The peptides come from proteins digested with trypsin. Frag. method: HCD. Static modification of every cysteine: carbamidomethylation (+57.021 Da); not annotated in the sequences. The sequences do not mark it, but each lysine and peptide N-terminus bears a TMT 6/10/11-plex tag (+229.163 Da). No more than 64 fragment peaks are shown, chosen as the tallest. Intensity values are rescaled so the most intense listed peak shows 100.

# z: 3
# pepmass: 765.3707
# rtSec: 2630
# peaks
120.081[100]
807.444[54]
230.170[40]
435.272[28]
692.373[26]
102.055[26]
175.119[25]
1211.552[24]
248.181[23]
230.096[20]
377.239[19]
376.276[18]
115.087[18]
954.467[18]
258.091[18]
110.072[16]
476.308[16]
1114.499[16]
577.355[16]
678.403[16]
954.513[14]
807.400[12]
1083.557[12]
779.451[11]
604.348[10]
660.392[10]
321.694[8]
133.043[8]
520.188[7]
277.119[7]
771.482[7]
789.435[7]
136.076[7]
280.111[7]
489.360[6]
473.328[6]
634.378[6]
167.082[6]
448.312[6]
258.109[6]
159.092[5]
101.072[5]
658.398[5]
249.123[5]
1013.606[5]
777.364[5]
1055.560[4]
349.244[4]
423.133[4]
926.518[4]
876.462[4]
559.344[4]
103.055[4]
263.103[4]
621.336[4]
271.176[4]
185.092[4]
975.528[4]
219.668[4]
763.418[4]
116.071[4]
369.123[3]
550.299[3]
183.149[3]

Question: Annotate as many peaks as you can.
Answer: 102.055: Imm-E | 120.081: Imm-F | 133.043: Imm-C(cam) | 175.119: y1 | 230.096: internal-PC-CO | 230.170: whole tag | 249.123: internal-EF-CO | 258.091: internal-PC | 258.109: internal-DAA | 263.103: internal-FD | 271.176: y2-NH3 | 277.119: internal-EF | 349.244: a1 | 377.239: b1 | 423.133: internal-CFD | 435.272: y3 | 448.312: a2 | 476.308: b2 | 520.188: internal-PCFD | 550.299: y4 | 559.344: b3-H2O | 577.355: b3 | 621.336: y5 | 660.392: b4-H2O | 678.403: b4 | 692.373: y6 | 779.451: a5 | 789.435: b5-H2O | 807.400: y7 | 807.444: b5 | 926.518: a6 | 954.467: y8 | 954.513: b6 | 1055.560: a7 | 1083.557: b7 | 1114.499: y9 | 1211.552: y10

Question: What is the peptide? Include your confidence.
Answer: FVTTEFEPCFDAADFIR (99%)

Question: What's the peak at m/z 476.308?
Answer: m/z 476.308 corresponds to b2, i.e. the first 2 residues (FV), charge 1+.